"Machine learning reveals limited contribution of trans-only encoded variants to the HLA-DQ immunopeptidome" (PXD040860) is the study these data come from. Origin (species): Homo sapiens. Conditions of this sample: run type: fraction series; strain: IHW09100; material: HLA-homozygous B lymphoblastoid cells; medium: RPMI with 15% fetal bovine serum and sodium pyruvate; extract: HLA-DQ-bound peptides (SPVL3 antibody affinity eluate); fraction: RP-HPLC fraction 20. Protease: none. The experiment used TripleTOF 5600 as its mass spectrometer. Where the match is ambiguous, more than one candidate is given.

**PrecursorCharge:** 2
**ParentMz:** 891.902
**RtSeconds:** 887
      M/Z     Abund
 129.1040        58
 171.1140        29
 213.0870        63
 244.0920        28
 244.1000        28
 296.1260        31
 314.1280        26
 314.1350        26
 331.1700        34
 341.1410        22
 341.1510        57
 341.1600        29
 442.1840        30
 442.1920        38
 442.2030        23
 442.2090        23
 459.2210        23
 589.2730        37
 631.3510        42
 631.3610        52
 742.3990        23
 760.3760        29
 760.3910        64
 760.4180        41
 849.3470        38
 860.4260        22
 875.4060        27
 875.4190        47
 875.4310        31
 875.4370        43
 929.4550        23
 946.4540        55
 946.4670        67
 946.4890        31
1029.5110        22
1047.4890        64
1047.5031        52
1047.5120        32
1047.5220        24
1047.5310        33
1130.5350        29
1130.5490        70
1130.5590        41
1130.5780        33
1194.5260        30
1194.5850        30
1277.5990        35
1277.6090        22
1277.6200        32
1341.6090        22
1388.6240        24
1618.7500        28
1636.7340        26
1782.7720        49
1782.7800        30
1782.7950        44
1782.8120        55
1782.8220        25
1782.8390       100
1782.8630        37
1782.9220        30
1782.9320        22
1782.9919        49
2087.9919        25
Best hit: TPDQFM(ox)TADETRNLQ
Est. probability: 99%
Share of listed intensity explained: 25%; Bond coverage: 9 of 14; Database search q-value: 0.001; Taxon: Homo sapiens; Precursor neutral mass: 1781.789 Da
Explained peaks: 760.3910 y6, 946.4540 y8, 1047.5031 y9, 875.4190 y7, 1782.7950 precursor, 631.3510 y5, 442.1920 b4, 296.1260 b3-H2O, 1194.5260 y10, 1130.5350 y10-CH4SO, 171.1140 a2, 314.1350 b3, 1636.7340 b14, 341.1410 internal PDQ, 1341.6090 y11, 1277.6090 y11-CH4SO